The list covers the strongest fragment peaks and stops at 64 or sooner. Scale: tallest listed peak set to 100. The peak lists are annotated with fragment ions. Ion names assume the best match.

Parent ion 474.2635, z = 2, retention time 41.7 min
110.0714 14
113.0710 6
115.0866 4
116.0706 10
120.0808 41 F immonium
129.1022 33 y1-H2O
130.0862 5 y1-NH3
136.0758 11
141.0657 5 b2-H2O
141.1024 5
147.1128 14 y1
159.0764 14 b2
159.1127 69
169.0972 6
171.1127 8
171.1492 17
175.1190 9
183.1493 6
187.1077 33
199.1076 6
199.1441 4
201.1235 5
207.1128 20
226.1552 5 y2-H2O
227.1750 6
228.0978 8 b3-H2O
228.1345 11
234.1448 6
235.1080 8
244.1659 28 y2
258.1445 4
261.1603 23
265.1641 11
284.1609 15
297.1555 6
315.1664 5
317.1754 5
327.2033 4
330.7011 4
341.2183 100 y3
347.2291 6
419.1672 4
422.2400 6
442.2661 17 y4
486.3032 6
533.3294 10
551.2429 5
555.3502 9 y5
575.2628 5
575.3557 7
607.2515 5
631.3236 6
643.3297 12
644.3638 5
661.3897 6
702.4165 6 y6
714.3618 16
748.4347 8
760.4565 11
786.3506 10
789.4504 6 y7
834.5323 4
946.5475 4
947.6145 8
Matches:
#1 ASSFLTPPK	0.99
PTMs: none
Formula: C44H70N10O13
Calculated mass: 946.5124 Da
Precursor error: +0.1 ppm
Matched intensity: 37%
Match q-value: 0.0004
From protein: Zinc finger protein GLIS2 (GLIS2, Q9BZE0)
Observed mass: 946.512 Da
Residues whose order the peaks leave open: A1-S2
Looks chimeric with: SVVQSVLSK/2 at m/z 473.78, with 187.11 b2, 234.14 y2, 347.23 y3, 533.33 y5, 661.39 y6, 760.46 y7

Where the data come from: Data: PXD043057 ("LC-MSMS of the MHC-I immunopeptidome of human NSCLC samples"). Organism: Homo sapiens. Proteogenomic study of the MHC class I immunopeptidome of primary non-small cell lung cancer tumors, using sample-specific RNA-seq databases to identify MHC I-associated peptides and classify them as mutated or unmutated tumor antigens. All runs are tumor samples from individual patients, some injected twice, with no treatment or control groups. Experimental condition: material: lung tumor tissue; clinical group: non-small cell lung carcinoma; extract: MHC class I immunoprecipitation (W6/32), eluted peptides. Keep in mind that nobody digested this sample with a protease before measuring it. The mass spectrometer was orbitrap.